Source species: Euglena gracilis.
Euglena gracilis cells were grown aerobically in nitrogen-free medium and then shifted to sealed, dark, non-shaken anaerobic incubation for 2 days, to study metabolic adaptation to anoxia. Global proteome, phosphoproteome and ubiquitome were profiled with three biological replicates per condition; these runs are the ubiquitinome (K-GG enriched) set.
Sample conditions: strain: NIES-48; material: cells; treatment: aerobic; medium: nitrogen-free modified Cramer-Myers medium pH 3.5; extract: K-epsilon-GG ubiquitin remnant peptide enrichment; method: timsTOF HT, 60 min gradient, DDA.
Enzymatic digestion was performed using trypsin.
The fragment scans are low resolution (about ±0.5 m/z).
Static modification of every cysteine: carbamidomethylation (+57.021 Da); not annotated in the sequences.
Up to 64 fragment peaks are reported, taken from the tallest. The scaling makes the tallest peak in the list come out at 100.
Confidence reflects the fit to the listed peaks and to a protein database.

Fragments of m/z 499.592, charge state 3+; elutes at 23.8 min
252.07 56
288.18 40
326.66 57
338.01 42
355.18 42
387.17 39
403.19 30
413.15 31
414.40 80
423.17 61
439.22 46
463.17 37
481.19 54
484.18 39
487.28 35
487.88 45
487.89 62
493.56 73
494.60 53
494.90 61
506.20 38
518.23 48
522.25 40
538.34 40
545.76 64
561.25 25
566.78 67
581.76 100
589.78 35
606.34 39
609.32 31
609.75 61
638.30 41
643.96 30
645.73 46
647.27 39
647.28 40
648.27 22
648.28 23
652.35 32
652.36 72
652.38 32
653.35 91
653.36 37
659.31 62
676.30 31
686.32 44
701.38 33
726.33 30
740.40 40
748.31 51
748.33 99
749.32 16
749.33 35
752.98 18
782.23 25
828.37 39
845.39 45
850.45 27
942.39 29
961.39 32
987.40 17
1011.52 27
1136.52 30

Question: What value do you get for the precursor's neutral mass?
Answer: Neutral mass: 1495.754 Da; formula: (m/z − 1.00728) × 3.

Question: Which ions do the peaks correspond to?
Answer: 288.18 y2, 326.66 b6(2+), 403.19 y3, 423.17 y7(2+), 493.56 precursor-18(3+), 518.23 y4, 647.28 y5, 648.27 y5+i, 652.36 b6, 748.33 y6, 845.39 y7, 850.45 b8, 942.39 y8-18

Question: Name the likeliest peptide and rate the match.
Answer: GRPILDPTEDDIR (prob. 0.99)

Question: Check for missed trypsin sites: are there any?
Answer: Missed cleavages: none.

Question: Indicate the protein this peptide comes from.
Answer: Small ribosomal subunit protein uS2 (A0A7L5NSZ5), residues 4 to 16.

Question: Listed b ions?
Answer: b6 and b8.